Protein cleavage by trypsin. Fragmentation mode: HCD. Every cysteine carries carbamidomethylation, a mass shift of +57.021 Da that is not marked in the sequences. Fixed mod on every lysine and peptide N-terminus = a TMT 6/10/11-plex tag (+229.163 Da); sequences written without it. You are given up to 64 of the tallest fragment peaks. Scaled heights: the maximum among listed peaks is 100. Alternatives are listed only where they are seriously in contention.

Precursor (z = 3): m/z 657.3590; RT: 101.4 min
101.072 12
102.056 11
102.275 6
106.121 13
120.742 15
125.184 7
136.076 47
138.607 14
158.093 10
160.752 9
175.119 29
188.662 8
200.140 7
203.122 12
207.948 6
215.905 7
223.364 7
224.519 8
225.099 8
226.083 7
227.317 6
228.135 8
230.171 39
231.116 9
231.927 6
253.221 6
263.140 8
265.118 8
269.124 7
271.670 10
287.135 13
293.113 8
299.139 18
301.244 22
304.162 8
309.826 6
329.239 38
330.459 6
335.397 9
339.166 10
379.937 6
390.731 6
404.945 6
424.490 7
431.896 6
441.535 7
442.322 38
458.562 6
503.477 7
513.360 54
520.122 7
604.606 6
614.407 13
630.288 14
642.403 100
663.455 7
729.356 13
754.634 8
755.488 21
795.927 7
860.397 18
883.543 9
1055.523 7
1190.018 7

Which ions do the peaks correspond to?
175.119 -> y1 +R, 304.162 -> y2 +E, 630.288 -> y4 +YY, 729.356 -> y5 +V, 860.397 -> y6 +M, 329.239 -> b1 +V, 442.322 -> b2 +I, 513.360 -> b3 +A, 642.403 -> b4 +E, 755.488 -> b5 +L, 883.543 -> b6 +Q, 158.093 -> y1-NH3, 287.135 -> y2-NH3, 301.244 -> a1, 614.407 -> a4, 200.140 -> int. NL-CO, 203.122 -> int. MV-CO, 228.135 -> int. NL, 231.116 -> int. MV, 263.140 -> int. VY, 265.118 -> int. YE-CO, 293.113 -> int. YE, 101.072 -> immonium Q, 102.056 -> immonium E, 136.076 -> immonium Y, 230.171 -> intact tag

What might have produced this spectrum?
VIAELQNLMVYYER
Certainty: 99%